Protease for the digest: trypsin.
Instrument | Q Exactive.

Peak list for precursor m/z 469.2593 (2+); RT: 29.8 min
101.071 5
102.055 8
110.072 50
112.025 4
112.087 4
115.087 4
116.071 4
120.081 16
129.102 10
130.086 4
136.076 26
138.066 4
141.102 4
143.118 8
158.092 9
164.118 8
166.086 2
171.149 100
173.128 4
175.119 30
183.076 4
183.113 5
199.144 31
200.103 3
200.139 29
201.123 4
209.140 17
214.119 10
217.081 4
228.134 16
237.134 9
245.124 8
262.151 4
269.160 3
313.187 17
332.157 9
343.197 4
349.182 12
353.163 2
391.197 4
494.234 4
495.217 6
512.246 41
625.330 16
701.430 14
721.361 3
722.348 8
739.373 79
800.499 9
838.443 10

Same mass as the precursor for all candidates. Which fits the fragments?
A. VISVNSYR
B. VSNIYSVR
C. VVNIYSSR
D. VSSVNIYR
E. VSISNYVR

C; VVNIYSSR. The b and y ions that match come to 2 for A, 2 for B, 9 for C, 2 for D and 2 for E.

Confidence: very strong
Peak identities: 112.087 [R-NH3 immonium] | 136.076 [Y immonium] | 158.092 [y1-NH3] | 171.149 [a2] | 175.119 [y1] | 199.144 [b2] | 200.139 [internal NI-CO] | 214.119 [internal VN] | 228.134 [internal NI] | 245.124 [y2-NH3] | 262.151 [y2] | 313.187 [b3] | 332.157 [y3-NH3] | 349.182 [y3] | 391.197 [internal NIY] | 494.234 [y4-H2O] | 495.217 [y4-NH3] | 512.246 [y4] | 625.330 [y5] | 721.361 [y6-H2O] | 722.348 [y6-NH3] | 739.373 [y6] | 838.443 [y7]